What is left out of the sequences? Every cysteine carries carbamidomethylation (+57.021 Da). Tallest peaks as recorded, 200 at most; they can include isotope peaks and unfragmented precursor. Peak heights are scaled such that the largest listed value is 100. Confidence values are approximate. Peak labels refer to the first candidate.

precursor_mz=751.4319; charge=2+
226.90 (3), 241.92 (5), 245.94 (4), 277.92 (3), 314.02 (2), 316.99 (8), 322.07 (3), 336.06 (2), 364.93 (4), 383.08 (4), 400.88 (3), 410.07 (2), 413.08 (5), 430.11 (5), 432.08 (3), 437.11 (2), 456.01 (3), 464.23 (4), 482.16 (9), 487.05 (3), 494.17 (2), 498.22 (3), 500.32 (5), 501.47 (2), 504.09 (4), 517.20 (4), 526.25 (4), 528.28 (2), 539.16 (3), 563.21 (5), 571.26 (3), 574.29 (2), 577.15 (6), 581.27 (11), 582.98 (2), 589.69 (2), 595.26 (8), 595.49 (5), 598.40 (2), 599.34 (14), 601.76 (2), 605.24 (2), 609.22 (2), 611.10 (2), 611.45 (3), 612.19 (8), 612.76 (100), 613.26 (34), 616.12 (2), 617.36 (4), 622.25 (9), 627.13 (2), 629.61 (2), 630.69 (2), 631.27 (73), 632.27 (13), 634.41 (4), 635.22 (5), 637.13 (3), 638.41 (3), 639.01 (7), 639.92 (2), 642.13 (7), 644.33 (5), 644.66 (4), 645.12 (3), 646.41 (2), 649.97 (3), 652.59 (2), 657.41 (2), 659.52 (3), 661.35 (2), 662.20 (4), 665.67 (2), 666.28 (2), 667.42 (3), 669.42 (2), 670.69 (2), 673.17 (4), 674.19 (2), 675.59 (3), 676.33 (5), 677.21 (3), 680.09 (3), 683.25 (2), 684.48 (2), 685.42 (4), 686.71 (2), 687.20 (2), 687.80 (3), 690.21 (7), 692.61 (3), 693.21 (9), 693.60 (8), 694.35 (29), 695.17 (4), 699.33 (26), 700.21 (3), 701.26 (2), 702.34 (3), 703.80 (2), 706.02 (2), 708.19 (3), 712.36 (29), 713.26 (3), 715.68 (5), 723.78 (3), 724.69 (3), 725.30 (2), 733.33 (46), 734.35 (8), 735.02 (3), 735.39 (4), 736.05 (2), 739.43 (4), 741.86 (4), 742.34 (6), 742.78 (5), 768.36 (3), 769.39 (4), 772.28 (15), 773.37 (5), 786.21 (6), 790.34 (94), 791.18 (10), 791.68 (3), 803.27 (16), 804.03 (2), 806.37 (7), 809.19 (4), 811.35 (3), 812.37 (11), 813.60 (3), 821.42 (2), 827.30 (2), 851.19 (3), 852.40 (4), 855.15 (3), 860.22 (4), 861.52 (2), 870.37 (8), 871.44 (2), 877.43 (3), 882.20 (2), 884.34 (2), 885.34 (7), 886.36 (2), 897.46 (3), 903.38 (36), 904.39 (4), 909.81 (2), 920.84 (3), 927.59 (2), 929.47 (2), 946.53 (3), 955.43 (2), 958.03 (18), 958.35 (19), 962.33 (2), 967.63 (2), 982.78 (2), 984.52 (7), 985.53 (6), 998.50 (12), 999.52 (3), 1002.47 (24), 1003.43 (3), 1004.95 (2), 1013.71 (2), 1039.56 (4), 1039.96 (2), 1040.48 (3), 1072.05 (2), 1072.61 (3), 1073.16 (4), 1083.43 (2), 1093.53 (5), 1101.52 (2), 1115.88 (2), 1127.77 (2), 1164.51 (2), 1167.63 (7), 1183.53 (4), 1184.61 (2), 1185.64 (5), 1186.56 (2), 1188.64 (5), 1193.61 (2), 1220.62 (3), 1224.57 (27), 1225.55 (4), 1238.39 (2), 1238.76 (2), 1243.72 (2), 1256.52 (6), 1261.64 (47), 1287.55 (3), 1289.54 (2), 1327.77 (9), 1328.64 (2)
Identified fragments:
517.20 → y5
632.27 → y6
733.33 → y7
790.34 → y8
903.38 → y9
1002.47 → y10
1101.52 → y11
1188.64 → y12
599.34 → b6
712.36 → b7
769.39 → b8
870.37 → b9
1072.61 → b11
1185.64 → b12
1327.77 → b14
772.28 → y8-18
984.52 → y10-18
482.16 → b5-18
581.27 → b6-18
694.35 → b7-18
1167.63 → b12-18
695.17 → b7-18 isotope
713.26 → b7 isotope
734.35 → y7 isotope
791.18 → y8 isotope
871.44 → b9 isotope
904.39 → y9 isotope
1003.43 → y10 isotope
1186.56 → b12 isotope
1328.64 → b14 isotope
Rank 1: TLVSVVLGTDSLAAR [50%] or TIVSVVLGTDSLAAR [50%]
These differ only by I and L, which have the same mass.
Precursor neutral mass: 1500.849 Da

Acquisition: Organism of origin: Rhizobium cf. leguminosarum. The sample: material: whole cell lysate; treatment: sulfoquinovose. Digest: trypsin. Data were collected with CID fragmentation on LTQ Orbitrap Elite. Fragment tolerance: 0.5 m/z.